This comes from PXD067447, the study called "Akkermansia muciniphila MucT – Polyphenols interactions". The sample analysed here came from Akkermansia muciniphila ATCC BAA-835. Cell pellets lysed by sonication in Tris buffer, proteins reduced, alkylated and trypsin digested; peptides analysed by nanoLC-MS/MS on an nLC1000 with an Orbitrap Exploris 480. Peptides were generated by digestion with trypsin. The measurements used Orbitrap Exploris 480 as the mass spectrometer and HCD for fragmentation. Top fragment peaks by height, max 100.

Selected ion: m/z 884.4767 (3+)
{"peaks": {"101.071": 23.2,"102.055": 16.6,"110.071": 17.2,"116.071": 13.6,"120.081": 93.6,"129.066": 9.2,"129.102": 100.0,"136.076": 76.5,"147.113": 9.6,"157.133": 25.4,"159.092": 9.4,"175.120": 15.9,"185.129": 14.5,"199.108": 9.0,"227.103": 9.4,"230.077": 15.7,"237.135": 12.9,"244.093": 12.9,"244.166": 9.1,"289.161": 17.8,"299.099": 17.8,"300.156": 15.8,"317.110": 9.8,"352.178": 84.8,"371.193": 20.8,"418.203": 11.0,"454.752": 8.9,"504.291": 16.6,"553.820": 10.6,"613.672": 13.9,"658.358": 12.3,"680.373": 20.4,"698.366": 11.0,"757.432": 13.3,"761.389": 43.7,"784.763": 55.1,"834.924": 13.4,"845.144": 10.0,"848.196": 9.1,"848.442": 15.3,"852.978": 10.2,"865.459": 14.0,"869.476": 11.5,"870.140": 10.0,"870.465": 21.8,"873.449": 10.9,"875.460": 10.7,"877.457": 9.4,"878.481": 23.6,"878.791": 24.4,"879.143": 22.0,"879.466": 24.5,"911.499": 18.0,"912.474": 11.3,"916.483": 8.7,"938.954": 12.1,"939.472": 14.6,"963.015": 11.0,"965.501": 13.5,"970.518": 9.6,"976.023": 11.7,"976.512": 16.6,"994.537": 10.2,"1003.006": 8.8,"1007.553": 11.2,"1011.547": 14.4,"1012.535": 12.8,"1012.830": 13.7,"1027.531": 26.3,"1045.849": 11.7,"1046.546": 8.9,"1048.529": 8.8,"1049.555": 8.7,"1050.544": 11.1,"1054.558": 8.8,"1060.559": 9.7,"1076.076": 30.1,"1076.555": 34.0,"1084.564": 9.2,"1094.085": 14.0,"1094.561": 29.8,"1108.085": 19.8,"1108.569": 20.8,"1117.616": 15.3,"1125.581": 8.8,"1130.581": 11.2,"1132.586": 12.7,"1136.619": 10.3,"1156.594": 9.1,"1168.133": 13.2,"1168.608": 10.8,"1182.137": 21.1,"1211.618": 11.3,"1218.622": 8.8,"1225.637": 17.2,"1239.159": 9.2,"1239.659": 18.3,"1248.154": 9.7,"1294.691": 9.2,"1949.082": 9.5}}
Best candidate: AIDAIEAEGGRVAAALVLLDREEGGR - fairly confident
Modifications: none
Molecular formula: C112H191N35O39
Calculated monoisotopic mass: 2650.4038 Da
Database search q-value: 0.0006
Organism: Akkermansia muciniphila
Residues the ladder does not order: A1-I2, E6-A15, L16-D20, R21-E22
Fragment annotation:
| m/z | ion |
|---|---|
| 102.055 | imm(E) |
| 157.133 | a2 |
| 175.120 | y1 |
| 185.129 | b2 |
| 244.093 | int EGG |
| 289.161 | y3 |
| 300.156 | b3 |
| 352.178 | y6 2+ |
| 371.193 | b4 |
| 418.203 | y4 |
| 698.366 | b15 2+ |
| 784.763 | y23 3+ |
| 878.481 | precursor-H2O 3+ |
| 878.791 | precursor-NH3 3+ |
| 911.499 | y18-NH3 2+ |
| 976.023 | y19-NH3 2+ |
| 1011.547 | y20-NH3 2+ |
| 1027.531 | y9-NH3 |
| 1076.076 | y21-NH3 2+ |
| 1084.564 | y21 2+ |
| 1117.616 | b22 2+ |
| 1132.586 | y22-NH3 2+ |
| 1168.133 | y23-NH3 2+ |
| 1182.137 | b23 2+ |
| 1225.637 | y24-NH3 2+ |
| 1239.159 | b25 2+ |
| 1239.659 | y11-NH3 |
| 1949.082 | b20 |